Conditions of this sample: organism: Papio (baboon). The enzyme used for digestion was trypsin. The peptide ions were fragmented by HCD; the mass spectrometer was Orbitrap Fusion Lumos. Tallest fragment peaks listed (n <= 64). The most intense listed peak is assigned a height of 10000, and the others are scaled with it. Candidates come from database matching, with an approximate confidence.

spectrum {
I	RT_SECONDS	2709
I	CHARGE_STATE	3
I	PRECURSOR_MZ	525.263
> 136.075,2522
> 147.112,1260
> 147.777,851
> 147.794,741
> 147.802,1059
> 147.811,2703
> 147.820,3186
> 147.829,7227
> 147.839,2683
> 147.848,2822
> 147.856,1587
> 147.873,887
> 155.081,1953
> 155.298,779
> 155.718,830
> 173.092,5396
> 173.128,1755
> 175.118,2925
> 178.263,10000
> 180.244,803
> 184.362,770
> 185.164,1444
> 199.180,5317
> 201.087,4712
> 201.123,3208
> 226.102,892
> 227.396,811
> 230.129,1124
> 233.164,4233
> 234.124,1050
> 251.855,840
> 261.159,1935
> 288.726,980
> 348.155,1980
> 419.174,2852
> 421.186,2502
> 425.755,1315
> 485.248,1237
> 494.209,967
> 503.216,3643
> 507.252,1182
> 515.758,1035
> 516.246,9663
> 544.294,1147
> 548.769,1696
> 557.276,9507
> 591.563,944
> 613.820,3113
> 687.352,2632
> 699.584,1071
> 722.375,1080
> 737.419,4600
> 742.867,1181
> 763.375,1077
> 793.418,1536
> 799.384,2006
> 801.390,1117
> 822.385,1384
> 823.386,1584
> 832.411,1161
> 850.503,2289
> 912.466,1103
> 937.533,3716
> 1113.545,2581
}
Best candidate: AEFLGSGLLQHNC[+57.0215]K
Est. probability: 99%
Mods: carbamidomethylation on C13; Backbone bonds with an ion: 8 of 13; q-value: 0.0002; Source protein: Long-chain-fatty-acid--CoA ligase (ACSL6, A0A8I5NS62); Protein positions: 160-173; Residues the ladder does not order: A1-E2, G5-S6, L9-H11, N12-C13
Fragment matches: 147.112 is y1, 421.186 is y3, 799.384 is y6, 912.466 is y7, 485.248 is y8++, 1113.545 is y10, 557.276 is y10++, 613.820 is y11++, 687.352 is y12++, 201.087 is b2, 348.155 is b3, 742.867 is y13-H2O++, 173.092 is a2